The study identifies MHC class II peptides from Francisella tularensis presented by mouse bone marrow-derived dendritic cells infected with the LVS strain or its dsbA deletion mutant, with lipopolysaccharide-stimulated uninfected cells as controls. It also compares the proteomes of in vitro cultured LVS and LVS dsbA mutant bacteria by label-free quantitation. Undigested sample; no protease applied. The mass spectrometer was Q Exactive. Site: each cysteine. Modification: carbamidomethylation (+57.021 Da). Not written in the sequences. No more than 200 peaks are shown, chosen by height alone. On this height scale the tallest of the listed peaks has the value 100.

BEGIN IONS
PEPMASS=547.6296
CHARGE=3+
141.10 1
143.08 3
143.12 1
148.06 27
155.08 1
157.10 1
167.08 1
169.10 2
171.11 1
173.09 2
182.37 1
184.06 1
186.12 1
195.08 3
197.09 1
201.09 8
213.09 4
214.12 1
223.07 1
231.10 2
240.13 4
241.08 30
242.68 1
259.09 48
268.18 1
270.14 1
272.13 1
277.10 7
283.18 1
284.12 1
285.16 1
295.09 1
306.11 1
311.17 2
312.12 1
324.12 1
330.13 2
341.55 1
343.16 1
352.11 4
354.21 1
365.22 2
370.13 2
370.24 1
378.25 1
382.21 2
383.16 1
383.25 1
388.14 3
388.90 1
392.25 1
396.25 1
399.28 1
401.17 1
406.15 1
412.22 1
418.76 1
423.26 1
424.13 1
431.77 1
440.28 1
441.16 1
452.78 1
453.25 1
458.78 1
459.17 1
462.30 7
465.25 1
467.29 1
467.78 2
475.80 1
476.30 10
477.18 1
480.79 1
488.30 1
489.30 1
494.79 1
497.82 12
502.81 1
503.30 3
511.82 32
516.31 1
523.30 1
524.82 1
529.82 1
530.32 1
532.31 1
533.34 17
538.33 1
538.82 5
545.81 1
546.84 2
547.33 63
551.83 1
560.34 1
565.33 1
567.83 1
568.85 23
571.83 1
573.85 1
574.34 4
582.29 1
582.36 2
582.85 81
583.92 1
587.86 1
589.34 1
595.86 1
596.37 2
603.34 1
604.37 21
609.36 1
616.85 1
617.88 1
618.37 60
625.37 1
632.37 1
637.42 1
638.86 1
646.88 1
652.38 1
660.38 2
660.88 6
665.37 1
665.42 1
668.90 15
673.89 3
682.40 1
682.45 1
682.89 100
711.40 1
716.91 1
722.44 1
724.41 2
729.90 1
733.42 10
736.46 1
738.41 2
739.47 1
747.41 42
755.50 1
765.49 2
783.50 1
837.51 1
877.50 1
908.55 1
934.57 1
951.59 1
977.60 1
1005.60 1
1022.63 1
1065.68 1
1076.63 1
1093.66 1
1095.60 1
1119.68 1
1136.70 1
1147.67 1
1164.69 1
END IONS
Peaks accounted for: 141.10 [internal PA-CO], 143.08 [internal AA], 143.12 [internal AV-CO], 148.06 [y1], 155.08 [internal AT-H2O], 169.10 [internal PA], 171.11 [internal AV], 173.09 [internal AT], 201.09 [internal AE], 214.12 [internal AAA], 240.13 [internal PAA], 259.09 [y2-H2O], 268.18 [b2-NH3], 270.14 [internal ATP], 272.13 [internal AAE], 277.10 [y2], 285.16 [internal AAAA], 311.17 [internal PAAA], 312.12 [internal AEE-H2O], 330.13 [internal AEE], 343.16 [internal AAAE], 382.21 [internal PAAAA], 383.25 [b7-H2O^2+], 388.14 [y3-H2O], 392.25 [b7^2+], 401.17 [internal AAEE], 406.15 [y3], 431.77 [b8-H2O^2+], 453.25 [internal PAAAAA], 459.17 [y4-H2O], 467.29 [b9-H2O^2+], 467.78 [b9-NH3^2+], 476.30 [b9^2+], 477.18 [y4], 502.81 [b10-H2O^2+], 503.30 [b10-NH3^2+], 511.82 [b10^2+], 538.33 [b11-H2O^2+], 538.82 [b11-NH3^2+], 573.85 [b12-H2O^2+], 574.34 [b12-NH3^2+], 582.85 [b12^2+], 609.36 [b13-H2O^2+], 618.37 [b13^2+], 665.42 [b6-NH3], 673.89 [b14-H2O^2+], 682.45 [b6], 682.89 [b14^2+], 738.41 [b15-H2O^2+], 747.41 [b15^2+], 755.50 [a7], 765.49 [b7-H2O], 783.50 [b7], 934.57 [b9-NH3], 951.59 [b9], 1005.60 [b10-NH3], 1022.63 [b10], 1076.63 [b11-NH3], 1093.66 [b11], 1136.70 [a12], 1147.67 [b12-NH3], 1164.69 [b12]
Top hit: KRRAVATPAAAAAEEE (confidence 90%)
Modifications: none
Chemical formula: C68H117N23O24
Calculated mass: 1639.8642 Da
Intensity explained: 64%
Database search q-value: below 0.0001
From protein: Large neutral amino acids transporter small subunit 1 (Slc7a5, Q9Z127)
Protein's organism: Mus musculus
Precursor neutral mass: 1639.867 Da
Order not shown by the fragments: K1-A6, P8-A9